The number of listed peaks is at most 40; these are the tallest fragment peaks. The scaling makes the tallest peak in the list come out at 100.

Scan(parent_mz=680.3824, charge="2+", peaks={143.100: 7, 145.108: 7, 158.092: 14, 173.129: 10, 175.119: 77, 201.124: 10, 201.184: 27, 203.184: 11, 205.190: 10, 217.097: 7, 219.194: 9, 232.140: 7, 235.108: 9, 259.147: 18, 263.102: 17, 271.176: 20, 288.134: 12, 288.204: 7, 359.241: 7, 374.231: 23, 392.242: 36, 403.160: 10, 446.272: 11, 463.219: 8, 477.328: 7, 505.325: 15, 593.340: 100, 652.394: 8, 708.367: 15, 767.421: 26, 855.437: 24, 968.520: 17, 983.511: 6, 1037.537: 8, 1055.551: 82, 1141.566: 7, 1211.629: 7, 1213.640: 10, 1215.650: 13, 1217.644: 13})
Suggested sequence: [+304.2054]-SIFDFSAIR
Conf.: secure, 99%
Calculated monoisotopic mass: 1358.7501 Da; Mass error: +0.1 ppm; Backbone bonds with an ion: 8 of 8; Protein: UDP-Glucose-Pyrophosphorylase/Phosphoglucomutase (UGP/PGM, B7GE51); Position in protein: 677-685; Species: Phaeodactylum tricornutum; Precursor neutral mass: 1358.750 Da; Stretches of unproven order: none
Ion assignments:
| m/z | ion |
|---|---|
| 158.092 | y1-NH3+ |
| 175.119 | y1+ |
| 217.097 | int(FS-H2O) |
| 235.108 | int(FS) |
| 263.102 | int(FD) |
| 271.176 | y2-NH3+ |
| 288.204 | y2+ |
| 359.241 | y3+ |
| 392.242 | b1+ |
| 446.272 | y4+ |
| 477.328 | a2+ |
| 505.325 | b2+ |
| 593.340 | y5+ |
| 652.394 | b3+ |
| 708.367 | y6+ |
| 767.421 | b4+ |
| 855.437 | y7+ |
| 968.520 | y8+ |
| 983.511 | b6-H2O+ |

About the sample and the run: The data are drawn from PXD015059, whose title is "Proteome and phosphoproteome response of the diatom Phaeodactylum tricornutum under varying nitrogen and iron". Sample species: Phaeodactylum tricornutum. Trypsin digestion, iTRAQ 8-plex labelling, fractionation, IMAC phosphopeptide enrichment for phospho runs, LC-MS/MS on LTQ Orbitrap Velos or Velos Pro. Sample conditions: material: cells. The peptides come from proteins digested with trypsin. The measurements were made on LTQ Orbitrap Velos.